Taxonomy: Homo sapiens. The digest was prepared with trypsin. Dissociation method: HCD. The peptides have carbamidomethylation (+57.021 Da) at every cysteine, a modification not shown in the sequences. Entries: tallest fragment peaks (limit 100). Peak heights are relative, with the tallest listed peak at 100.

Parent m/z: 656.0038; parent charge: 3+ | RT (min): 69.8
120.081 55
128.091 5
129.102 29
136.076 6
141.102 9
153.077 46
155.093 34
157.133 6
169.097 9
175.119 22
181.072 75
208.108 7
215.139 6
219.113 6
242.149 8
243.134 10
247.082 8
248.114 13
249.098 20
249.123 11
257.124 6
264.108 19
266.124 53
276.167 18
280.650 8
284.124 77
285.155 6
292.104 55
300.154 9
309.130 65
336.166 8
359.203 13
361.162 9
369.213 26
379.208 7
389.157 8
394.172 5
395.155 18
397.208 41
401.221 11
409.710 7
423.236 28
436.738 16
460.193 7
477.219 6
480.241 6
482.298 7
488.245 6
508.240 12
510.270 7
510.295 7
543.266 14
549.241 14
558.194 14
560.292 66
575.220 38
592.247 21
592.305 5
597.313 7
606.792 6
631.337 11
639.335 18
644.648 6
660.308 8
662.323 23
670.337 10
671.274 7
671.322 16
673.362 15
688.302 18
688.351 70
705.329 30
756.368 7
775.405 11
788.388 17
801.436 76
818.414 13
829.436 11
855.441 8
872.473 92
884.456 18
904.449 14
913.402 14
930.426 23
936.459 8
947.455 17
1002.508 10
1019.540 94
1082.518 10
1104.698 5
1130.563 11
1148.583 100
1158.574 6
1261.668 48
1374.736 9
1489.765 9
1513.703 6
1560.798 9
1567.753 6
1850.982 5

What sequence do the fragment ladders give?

The 3+ precursor ion, m/z 656.0038, has neutral mass 1964.990 Da.

y ions, from the C-terminus, starting at water plus a proton (19.018):
y1 175.119: +156.101 = R
y2 276.167: +101.048 = T
y3 423.236: +147.069 = F
y4 560.292: +137.056 = H
y5 688.351: +128.059 = Q
y6 801.436: +113.085 = L/I
y7 872.473: +71.037 = A
y8 1019.540: +147.067 = F
y9 1148.583: +129.043 = E
y10 1261.668: +113.085 = L/I
y12 1489.765: +228.097 = a gap, perhaps D + L/I, or E + V, or M + P, or N + N
Mass difference, last y ion to MH+: 476.23 = a gap of unknown composition

b ladder (N-terminus first), start = proton (1.007):
b1 181.072: +180.065 = H with the terminal +43.01
b2 309.130: +128.058 = Q
b4 477.219: +168.089 = a gap, perhaps A + P
b5 592.247: +115.028 = D
b6 705.329: +113.082 = L/I
b7 818.414: +113.085 = L/I
b8 947.455: +129.041 = E

Partial sequence: (carb)-HQ<gap 168.089>DLLEFALQHFTR. Mass does not tell L from I, so L stands for either.

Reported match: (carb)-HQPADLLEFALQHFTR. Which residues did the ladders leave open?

Gap 168.089 -> PA (168.090)
Whole peptide: calculated 1964.986 Da, measured 1964.990.

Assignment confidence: firm, 99%
Labelled peaks:
120.081,imm(F)
141.102,int PA-CO
153.077,a1
169.097,int PA
175.119,y1
181.072,b1
215.139,int LE-CO
219.113,int FA
242.149,int LQ
243.134,int LE
249.123,int FT
266.124,int QH
276.167,y2
280.650,y4++
284.124,int PAD
292.104,b2-NH3
300.154,int ADL
309.130,b2
336.166,y5-NH3++
379.208,int LQH
389.157,b3-NH3
397.208,int PADL
401.221,y6++
409.710,b7++
423.236,y3
436.738,y7++
460.193,b4-NH3
477.219,b4
510.270,y8++
510.295,int PADLL
543.266,y4-NH3
560.292,y4
575.220,b5-NH3
592.247,b5
631.337,y10++
639.335,int PADLLE
670.337,y5-H2O
671.322,y5-NH3
688.302,b6-NH3
688.351,y5
705.329,b6
801.436,y6
818.414,b7
829.436,y14++
855.441,y7-NH3
872.473,y7
884.456,y15-H2O++
930.426,b8-NH3
947.455,b8
1002.508,y8-NH3
1019.540,y8
1130.563,y9-H2O
1148.583,y9
1261.668,y10
1489.765,y12